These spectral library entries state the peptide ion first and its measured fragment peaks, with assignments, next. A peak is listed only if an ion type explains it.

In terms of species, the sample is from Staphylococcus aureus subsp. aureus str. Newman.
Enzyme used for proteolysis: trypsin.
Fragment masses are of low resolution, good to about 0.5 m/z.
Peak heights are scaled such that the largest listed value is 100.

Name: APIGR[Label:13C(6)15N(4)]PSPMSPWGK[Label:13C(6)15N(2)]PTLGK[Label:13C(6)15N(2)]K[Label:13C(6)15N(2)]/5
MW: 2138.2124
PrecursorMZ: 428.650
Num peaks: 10
137.13 6 y1-H2O
379.23 100 y10+++
459.40 24 b9++
502.66 24 b10++
519.74 33 y9++
551.38 13 b11++
568.23 64 y10++
611.89 10 y11++
659.48 14 y6
672.42 82 b7-NH3 or b13++
Probability correct: 0.99